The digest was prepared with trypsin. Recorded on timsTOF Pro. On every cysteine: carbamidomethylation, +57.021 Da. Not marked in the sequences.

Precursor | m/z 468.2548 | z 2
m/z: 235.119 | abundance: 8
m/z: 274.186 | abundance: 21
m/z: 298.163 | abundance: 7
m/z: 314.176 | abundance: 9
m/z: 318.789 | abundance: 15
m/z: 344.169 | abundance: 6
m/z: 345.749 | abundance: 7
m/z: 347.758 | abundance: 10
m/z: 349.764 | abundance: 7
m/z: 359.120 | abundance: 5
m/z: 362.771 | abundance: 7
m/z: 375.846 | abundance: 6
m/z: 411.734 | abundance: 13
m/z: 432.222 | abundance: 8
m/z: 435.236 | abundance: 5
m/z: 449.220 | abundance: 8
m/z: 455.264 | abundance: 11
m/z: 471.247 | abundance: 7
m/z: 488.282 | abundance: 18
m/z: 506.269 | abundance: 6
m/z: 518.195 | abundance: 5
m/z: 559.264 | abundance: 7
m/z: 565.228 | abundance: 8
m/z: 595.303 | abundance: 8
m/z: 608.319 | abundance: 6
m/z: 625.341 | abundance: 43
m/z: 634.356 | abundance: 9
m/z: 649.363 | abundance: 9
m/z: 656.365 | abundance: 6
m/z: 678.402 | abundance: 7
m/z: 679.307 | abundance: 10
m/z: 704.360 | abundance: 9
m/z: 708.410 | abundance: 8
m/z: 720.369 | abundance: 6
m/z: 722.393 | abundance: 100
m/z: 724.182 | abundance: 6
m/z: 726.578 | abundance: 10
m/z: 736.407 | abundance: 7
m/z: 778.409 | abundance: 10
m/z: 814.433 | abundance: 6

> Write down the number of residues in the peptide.
Peptide length = 8 residues.

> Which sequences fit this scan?
NVPHVDVR
Conf.: 98%
Alternatives: none found

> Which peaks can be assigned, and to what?
235.119: internal PH, 274.186: y2, 471.247: y4-NH3, 488.282: y4, 608.319: y5-NH3, 625.341: y5, 722.393: y6

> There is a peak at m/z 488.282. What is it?
m/z 488.282 is y4: the last 4 residues (VDVR), charge 1+.

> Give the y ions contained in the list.
y2, y4, y5 and y6.

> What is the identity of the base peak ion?
Ion y6 is the peak at m/z 722.393: the last 6 residues (PHVDVR), charge 1+.